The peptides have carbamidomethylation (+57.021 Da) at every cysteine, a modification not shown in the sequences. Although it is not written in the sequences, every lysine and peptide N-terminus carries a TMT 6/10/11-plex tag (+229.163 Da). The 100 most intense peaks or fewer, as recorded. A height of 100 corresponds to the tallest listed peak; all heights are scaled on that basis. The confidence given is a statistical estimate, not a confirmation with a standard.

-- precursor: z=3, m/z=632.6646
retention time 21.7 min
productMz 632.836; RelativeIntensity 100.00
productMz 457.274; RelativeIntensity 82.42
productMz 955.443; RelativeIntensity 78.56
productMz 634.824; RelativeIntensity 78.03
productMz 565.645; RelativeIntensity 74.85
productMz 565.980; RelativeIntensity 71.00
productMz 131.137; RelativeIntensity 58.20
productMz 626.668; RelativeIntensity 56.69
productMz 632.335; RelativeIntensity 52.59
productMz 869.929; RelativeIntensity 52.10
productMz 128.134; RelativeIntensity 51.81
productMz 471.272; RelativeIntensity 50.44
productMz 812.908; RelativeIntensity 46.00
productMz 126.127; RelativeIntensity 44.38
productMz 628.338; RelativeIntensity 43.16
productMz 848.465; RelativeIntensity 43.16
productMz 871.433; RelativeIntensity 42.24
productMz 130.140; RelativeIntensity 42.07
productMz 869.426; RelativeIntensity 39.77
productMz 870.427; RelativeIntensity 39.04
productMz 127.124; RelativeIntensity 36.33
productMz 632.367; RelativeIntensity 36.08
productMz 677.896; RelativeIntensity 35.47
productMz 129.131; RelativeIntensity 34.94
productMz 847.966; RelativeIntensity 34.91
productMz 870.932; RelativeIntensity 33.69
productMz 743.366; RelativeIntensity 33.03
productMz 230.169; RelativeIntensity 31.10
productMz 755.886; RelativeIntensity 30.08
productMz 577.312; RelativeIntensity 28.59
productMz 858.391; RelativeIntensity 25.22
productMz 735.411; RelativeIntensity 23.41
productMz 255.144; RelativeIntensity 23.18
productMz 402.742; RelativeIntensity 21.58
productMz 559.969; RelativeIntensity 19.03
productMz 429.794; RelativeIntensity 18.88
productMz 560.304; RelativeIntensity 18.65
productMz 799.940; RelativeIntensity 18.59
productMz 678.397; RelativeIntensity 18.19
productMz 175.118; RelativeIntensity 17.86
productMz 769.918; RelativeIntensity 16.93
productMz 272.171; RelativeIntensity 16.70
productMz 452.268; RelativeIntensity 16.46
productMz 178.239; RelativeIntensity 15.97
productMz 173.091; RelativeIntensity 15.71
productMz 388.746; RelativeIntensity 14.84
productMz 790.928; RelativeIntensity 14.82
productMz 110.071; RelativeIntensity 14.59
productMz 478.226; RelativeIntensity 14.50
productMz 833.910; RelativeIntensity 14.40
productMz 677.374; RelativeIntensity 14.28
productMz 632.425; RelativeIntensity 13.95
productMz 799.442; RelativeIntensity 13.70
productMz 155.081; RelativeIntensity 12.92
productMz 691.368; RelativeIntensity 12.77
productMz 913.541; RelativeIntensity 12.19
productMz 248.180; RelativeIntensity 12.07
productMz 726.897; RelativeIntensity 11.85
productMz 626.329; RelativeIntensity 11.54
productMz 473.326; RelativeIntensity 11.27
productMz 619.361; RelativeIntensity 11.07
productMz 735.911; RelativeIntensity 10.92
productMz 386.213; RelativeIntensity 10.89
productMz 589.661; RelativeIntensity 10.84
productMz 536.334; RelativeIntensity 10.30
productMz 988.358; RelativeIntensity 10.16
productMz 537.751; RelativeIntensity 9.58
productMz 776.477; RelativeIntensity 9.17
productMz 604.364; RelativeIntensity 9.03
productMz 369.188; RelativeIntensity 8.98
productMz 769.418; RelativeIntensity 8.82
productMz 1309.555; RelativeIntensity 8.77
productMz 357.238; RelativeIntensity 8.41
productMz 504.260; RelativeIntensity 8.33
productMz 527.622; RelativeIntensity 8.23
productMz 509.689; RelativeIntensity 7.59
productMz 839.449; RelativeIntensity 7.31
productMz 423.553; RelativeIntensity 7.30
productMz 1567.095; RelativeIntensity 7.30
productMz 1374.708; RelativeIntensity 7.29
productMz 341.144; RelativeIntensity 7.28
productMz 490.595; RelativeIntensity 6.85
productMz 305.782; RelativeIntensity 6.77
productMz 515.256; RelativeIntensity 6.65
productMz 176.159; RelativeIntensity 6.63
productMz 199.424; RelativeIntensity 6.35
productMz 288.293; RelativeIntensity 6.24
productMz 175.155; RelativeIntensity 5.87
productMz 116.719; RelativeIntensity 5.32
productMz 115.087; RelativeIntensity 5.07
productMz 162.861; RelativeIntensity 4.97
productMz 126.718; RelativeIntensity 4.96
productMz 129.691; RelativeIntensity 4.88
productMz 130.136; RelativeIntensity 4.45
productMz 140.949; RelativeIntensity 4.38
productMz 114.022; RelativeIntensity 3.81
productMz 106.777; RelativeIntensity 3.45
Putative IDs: {"KGCHPDDIENPR": "secure"}
Mods: only the fixed ones | Elemental formula: C74[13C]8H132N22[15N]2O25S | Share of listed intensity explained: 40% | Cleavages seen: 10 of 11 | Source protein: Integrin beta-1 (ITGB1, P53713) | Organism: Felis catus | Neutral mass: 1894.972 Da
Matched peaks: 110.071 (imm(H)); 126.127 (reporter ion); 127.124 (reporter ion); 128.134 (reporter ion); 129.131 (reporter ion); 130.136 (reporter ion); 130.140 (reporter ion); 131.137 (reporter ion); 175.118 (y1+); 230.169 (cleaved tag); 255.144 (y2-NH3+); 272.171 (y2+); 341.144 (int(ENP)); 369.188 (y3-NH3+); 386.213 (y3+); 402.742 (b3++); 471.272 (b4++); 478.226 (y8++); 515.256 (y4+); 537.751 (y9-H2O++); 577.312 (b6++); 628.338 (y5+); 634.824 (b7++); 691.368 (b8++); 743.366 (y6+); 755.886 (b9++); 776.477 (a3+); 812.908 (b10++); 858.391 (y7+); 955.443 (y8+); 1309.555 (y11+)

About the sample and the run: The biological source of the sample is Felis catus. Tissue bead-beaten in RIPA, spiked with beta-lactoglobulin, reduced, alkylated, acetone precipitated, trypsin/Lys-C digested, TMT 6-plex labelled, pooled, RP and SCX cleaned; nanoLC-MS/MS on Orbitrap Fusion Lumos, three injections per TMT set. The sample: material: kidney cortex. Protease: trypsin. Analysis was carried out on Orbitrap Fusion Lumos.